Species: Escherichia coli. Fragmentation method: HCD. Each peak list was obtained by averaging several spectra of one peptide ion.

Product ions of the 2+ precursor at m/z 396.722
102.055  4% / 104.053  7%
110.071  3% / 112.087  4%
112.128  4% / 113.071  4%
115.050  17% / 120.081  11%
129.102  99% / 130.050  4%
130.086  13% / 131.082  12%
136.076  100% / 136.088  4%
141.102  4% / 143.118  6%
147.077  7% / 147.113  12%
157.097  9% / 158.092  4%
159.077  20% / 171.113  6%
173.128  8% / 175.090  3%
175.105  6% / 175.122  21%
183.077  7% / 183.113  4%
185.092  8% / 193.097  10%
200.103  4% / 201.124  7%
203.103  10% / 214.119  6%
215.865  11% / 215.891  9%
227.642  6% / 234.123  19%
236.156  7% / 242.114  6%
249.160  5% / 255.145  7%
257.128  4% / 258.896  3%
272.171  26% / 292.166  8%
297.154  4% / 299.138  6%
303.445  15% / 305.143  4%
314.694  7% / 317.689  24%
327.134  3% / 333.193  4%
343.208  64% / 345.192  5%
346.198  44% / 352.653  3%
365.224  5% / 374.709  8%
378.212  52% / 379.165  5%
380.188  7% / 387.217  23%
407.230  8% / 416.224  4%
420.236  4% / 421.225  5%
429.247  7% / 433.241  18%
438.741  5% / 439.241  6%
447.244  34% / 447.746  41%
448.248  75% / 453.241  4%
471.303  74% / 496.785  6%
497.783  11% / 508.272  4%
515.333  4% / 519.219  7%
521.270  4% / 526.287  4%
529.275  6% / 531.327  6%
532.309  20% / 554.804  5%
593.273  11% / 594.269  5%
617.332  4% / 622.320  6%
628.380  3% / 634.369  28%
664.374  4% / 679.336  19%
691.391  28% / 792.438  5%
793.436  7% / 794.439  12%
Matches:
* TGYKAPR (secure)
Mods: none; Chemical formula: C35H57N11O10; Matched intensity: 36%
Marked peaks:
ion	m/z
y1	175.12
y2	272.17
y3	343.21
y4	471.30
y4++	236.16
y5	634.37
y5++	317.69
y6	691.39
y6++	346.20
b2	159.08
b5	521.27
y1-NH3	158.09
y2-NH3	255.15
y4-NH3++	227.64
y5-NH3	617.33
a2	131.08
prec	792.44
immonium R-NH3	112.09
immonium Y	136.08